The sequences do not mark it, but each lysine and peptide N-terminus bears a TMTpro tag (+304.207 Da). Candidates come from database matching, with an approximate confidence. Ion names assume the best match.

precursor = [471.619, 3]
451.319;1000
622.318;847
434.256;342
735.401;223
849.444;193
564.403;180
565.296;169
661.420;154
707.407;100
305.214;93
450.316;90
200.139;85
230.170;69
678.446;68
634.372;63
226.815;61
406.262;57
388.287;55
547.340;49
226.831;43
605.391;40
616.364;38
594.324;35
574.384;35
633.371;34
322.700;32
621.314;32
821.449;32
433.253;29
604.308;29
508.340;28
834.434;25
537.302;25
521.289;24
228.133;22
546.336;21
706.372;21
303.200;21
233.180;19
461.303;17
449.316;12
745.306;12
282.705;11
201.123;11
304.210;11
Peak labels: 451.319: y1; 622.318: b3; 434.256: b1; 735.401: b4; 849.444: b5; 564.403: y2; 565.296: b2; 661.420: y3-NH3; 707.407: a4; 305.214: whole tag; 200.139: LN-CO internal; 678.446: y3; 406.262: a1; 594.324: a3; 821.449: a5; 604.308: b3-H2O; 537.302: a2; 228.133: LN internal; 282.705: y2(2+)
Assignment: EMGLNIK, probability 99%
PTMs: only the fixed ones
Formula: C50[13C]14H111N11[15N]4O17S
Monoisotopic mass: 1411.8354 Da
Matched intensity: 80%
Bond coverage: 6 of 6
Observed mass: 1411.835 Da
Residues the ladder does not order: none

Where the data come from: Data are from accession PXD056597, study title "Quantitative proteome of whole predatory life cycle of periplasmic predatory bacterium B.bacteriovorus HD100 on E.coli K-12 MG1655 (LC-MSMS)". Organism: Bdellovibrio bacteriovorus HD100. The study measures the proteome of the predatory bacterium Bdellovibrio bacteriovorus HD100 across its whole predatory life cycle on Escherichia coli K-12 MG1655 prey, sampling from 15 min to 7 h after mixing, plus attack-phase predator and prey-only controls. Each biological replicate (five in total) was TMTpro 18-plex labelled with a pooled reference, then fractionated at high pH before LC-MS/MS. Digestion was done with trypsin. Instrument of acquisition: Orbitrap Fusion Lumos.